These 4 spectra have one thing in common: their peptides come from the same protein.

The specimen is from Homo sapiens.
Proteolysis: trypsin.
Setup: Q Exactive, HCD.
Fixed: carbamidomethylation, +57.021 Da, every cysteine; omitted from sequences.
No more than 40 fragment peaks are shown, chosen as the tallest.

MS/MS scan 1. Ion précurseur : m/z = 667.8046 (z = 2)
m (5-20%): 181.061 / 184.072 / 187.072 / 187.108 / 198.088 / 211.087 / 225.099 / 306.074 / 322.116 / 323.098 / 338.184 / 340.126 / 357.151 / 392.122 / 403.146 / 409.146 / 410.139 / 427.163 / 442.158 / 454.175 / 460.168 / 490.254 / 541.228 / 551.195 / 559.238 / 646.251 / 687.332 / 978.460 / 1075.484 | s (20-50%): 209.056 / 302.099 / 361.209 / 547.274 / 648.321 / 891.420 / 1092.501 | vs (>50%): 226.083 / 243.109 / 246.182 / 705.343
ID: NQNSWGTGEDVK
Probability: 99%
What each peak is: 187.072: GE internal, 225.099: b2-H2O, 226.083: b2-NH3, 243.109: b2, 246.182: y2, 302.099: GED internal, 340.126: b3-NH3, 357.151: b3, 361.209: y3, 403.146: TGED internal, 427.163: b4-NH3, 490.254: y4, 547.274: y5, 648.321: y6, 687.332: y7-H2O, 705.343: y7, 891.420: y8, 978.460: y9, 1092.501: y10

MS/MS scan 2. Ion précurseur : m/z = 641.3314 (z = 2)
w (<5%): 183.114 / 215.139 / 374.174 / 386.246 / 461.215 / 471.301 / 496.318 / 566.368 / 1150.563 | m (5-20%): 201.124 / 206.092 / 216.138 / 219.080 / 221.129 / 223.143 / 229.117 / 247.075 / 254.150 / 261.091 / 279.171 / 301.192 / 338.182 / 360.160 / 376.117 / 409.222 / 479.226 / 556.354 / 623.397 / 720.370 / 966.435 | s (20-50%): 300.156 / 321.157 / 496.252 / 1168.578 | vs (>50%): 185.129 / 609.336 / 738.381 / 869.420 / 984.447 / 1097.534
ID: LALDMEISAYR
Probability: 99%
What each peak is: 183.114: IS-H2O internal, 185.129: b2, 201.124: IS internal, 219.080: DM-CO internal, 229.117: LD internal, 247.075: DM internal, 261.091: ME internal, 300.156: ALD internal, 321.157: y2-NH3, 338.182: y2, 360.160: LDM internal, 374.174: MEI internal, 376.117: DME internal, 409.222: y3, 479.226: y4-NH3, 496.252: y4, 609.336: y5, 720.370: y6-H2O, 738.381: y6, 869.420: y7, 966.435: y8-H2O, 984.447: y8, 1097.534: y9, 1150.563: y10-H2O, 1168.578: y10

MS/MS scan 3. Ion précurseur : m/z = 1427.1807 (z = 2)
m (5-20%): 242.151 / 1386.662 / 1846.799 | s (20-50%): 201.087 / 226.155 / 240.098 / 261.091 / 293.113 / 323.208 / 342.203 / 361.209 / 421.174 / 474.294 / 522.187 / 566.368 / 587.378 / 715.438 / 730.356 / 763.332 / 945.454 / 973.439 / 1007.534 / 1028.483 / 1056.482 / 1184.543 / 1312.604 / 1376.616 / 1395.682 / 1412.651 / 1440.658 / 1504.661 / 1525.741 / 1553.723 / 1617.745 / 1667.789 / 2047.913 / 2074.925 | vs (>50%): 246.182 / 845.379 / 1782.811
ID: EMAEIRDQM(ox)QQQLNDYEQLLDVK
Probability: 99%
What each peak is: 201.087: AE internal, 242.151: QL internal, 246.182: y2, 261.091: b2, 293.113: YE internal, 342.203: LLD internal, 361.209: y3, 421.174: YEQ internal, 474.294: y4, 522.187: NDYE internal, 587.378: y5, 715.438: y6, 730.356: b6, 845.379: b7, 945.454: a8, 973.439: b8, 1007.534: y8, 1056.482: b9-CH4SO, 1184.543: b10-CH4SO, 1312.604: b11-CH4SO, 1376.616: b11, 1440.658: b12-CH4SO, 1504.661: b12, 1617.745: b13, 1667.789: b14-CH4SO, 1782.811: b15-CH4SO, 1846.799: b15, 2074.925: b17-CH4SO

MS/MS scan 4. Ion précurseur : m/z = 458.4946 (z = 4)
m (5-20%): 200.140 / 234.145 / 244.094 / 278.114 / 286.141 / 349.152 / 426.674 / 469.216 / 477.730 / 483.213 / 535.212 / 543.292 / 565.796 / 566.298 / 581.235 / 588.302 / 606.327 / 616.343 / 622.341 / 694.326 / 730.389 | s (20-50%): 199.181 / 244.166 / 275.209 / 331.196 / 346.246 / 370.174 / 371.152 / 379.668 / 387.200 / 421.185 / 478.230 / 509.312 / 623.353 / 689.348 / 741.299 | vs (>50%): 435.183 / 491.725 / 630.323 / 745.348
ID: CKAEHDQLLLNYAKK
Probability: 99%
What each peak is: 275.209: y2, 346.246: y3, 349.152: NYA internal, 371.152: b6++, 426.674: b7-NH3++, 435.183: b7++, 483.213: b8-NH3++, 491.725: b8++, 509.312: y4, 606.327: y5-NH3, 623.353: y5, 741.299: b6

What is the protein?
Lamin-B1 (LMNB1, P20700).

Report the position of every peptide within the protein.
CKAEHDQLLLNYAKK (110-124), EMAEIRDQMQQQLNDYEQLLDVK (345-367), LALDMEISAYR (368-378), NQNSWGTGEDVK (517-528).

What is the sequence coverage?
In residues: 61 of 586, or 10%.